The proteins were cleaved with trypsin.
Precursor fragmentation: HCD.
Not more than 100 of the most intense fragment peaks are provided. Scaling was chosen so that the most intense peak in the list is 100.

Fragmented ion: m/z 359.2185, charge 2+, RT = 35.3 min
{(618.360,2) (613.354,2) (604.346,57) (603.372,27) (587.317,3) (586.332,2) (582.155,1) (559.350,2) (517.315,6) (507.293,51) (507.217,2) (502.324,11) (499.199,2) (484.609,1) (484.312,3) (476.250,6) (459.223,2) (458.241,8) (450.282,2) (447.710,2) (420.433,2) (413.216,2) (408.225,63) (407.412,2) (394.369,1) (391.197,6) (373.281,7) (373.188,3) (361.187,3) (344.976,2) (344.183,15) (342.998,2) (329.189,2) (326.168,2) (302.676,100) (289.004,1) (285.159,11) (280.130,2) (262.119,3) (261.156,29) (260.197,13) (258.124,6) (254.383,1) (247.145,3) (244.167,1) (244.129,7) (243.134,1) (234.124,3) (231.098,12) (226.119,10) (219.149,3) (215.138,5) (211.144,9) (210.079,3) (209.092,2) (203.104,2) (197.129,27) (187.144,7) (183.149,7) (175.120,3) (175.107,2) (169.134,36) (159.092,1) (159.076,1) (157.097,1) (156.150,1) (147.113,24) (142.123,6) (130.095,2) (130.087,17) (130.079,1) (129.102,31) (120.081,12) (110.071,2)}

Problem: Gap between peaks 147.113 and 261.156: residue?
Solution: The step is 114.043; asparagine (N) has residue mass 114.043 and matches it.

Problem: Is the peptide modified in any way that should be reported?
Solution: No, none to report.

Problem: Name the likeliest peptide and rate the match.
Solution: LPVFNK
How sure: almost certain, 99%

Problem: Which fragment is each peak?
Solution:
120.081 immonium F
129.102 y1-H2O
130.087 y1-NH3
147.113 y1
169.134 internal PV-CO
183.149 a2
197.129 internal PV
211.144 b2
219.149 internal VF-CO
234.124 internal FN-CO
244.129 y2-NH3
247.145 internal VF
261.156 y2
262.119 internal FN
302.676 y5 2+
361.187 internal VFN
391.197 y3-NH3
408.225 y3
458.241 internal PVFN
507.293 y4
587.317 y5-NH3
604.346 y5

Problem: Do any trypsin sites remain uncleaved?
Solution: No site was missed.

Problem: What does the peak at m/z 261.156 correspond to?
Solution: m/z 261.156: y2, the last 2 residues (NK), charge 1+.

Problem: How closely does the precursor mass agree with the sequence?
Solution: Referenced to the computed m/z of 359.2183, the error is +0.5 ppm.

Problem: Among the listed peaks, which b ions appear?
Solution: b2.